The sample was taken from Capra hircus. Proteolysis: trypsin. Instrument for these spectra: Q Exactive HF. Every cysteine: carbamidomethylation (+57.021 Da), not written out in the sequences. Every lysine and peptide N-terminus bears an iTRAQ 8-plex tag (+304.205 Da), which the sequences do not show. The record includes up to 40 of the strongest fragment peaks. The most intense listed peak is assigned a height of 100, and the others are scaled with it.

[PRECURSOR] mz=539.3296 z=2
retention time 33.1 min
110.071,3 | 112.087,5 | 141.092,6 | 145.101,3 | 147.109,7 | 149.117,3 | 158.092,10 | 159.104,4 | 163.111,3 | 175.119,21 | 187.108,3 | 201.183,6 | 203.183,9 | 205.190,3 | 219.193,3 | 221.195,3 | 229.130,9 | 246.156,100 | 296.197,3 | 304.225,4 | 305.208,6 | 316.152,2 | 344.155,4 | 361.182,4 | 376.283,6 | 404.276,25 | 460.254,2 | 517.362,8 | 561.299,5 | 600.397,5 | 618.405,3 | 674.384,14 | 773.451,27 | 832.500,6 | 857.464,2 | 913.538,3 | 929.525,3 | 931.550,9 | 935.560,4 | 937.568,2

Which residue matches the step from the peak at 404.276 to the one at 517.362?
Between the peaks lies a gap of 113.086, matching leucine or isoleucine (L/I), for which the residue mass is 113.084.

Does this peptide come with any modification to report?
Modifications to report: none.

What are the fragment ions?
246.156	y2
404.276	b1
175.119	y1
674.384	y6
158.092	y1-17
229.130	y2-17
517.362	b2
832.500	b5
376.283	a1
561.299	y5
600.397	b3-18
112.087	immonium R-17
344.155	y3-17
361.182	y3
618.405	b3
316.152	int(TVD)
460.254	y4

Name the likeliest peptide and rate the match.
VLTVDAR (confidence 99%)

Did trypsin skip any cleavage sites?
Zero missed sites.